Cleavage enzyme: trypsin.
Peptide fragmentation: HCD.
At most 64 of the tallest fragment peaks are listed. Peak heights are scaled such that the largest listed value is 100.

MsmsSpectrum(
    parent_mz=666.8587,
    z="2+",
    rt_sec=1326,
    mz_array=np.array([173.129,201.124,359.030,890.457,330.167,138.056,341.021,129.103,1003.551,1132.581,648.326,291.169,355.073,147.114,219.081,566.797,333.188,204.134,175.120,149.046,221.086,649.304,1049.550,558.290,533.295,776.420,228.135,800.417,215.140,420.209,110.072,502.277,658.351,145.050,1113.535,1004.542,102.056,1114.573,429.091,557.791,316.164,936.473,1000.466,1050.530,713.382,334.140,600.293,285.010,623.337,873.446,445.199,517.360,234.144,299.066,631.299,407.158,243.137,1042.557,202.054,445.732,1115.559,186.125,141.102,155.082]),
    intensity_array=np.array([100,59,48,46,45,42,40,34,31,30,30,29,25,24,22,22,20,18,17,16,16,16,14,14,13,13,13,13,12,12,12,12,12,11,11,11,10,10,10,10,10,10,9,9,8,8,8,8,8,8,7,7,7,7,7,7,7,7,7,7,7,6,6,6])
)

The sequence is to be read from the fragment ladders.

The precursor sits at m/z 666.8587 with charge 2+, so the neutral mass is 1331.703 Da.

y ions read from the C-terminal end; the starting point is water plus a proton (19.018):
y1 147.114: +128.096 = K
y2 204.134: +57.020 = G
y3 291.169: +87.035 = S
y4 420.209: +129.040 = E
y5 533.295: +113.086 = L/I
y6 648.326: +115.031 = D
y7 776.420: +128.094 = K
y8 890.457: +114.037 = N
y9 1003.551: +113.094 = L/I
y10 1132.581: +129.030 = E
Step from the final y ion to the whole peptide (MH+): 200.13 = possibly L/I + S, or T + V (order not shown)

b ladder as read from the N-terminus, with a proton (1.007) as the base:
b2 201.124: +200.117 = possibly L/I + S, or T + V (order not shown)
b3 330.167: +129.043 = E
b? 800.417: +470.250 = a gap, not read here
b? 1042.557: +242.140 = possibly E + L/I, or K + N (order not shown)
Remainder from the last b ion to MH+ minus water: 272.14 = a gap, not read here

These singly charged ions give only part of the sequence: [200.117]ELNKDLESGK. Each L may be isoleucine.

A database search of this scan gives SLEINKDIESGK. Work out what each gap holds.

- SL: calculated 200.116, observed 200.117
Total: 1331.693 Da calculated, 1331.703 Da from the precursor.

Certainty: confident
Annotation:
147.114,y1 +K
204.134,y2 +G
291.169,y3 +S
420.209,y4 +E
533.295,y5 +I
648.326,y6 +D
776.420,y7 +K
890.457,y8 +N
445.732,y8++
1003.551,y9 +I
502.277,y9++
1132.581,y10 +E
566.797,y10++
623.337,y11++ +L
201.124,b2 +SL
330.167,b3 +E
800.417,b7
1042.557,b9 +IE
129.103,y1-H2O
186.125,y2-H2O
631.299,y6-NH3
873.446,y8-NH3
1114.573,y10-H2O
1115.559,y10-NH3
557.791,y10-H2O++
558.290,y10-NH3++
173.129,a2
658.351,parent-NH3++
215.140,internal LE-CO
228.135,internal IN
243.137,internal LE
102.056,imm. E